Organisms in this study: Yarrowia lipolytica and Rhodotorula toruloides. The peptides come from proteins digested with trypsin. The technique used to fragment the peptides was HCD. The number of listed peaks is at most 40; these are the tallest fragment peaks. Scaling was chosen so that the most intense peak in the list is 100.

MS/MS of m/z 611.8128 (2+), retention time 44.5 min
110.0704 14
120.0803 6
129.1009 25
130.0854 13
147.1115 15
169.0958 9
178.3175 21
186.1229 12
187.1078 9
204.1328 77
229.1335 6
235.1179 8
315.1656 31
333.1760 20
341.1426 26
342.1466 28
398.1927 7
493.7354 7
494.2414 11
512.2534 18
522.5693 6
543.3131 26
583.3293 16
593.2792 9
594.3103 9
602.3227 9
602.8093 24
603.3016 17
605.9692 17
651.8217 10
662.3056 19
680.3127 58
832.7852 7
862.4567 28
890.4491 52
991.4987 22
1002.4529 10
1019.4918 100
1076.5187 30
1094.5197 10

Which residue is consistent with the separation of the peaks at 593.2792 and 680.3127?
The spacing comes out at 87.0335. That corresponds to serine (S), residue mass 87.0320.

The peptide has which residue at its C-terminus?
It is lysine (K).

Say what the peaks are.
147.1115: y1 | 204.1328: y2 | 333.1760: y3 | 543.3131: y5 | 593.2792: b4 | 680.3127: b5 | 890.4491: b7 | 1019.4918: b8 | 1076.5187: b9 | 129.1009: y1-18 | 130.0854: y1-17 | 186.1229: y2-18 | 187.1078: y2-17 | 315.1656: y3-18 | 662.3056: b5-18 | 1002.4529: b8-17 | 862.4567: a7 | 991.4987: a8 | 602.8093: prec-18^2 | 603.3016: prec-17^2

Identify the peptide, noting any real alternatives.
1. RSYWSPLEGK - 0.99

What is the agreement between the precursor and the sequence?
Expected m/z 611.8144; deviation -2.6 ppm.

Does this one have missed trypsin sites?
After R1; 1 in total.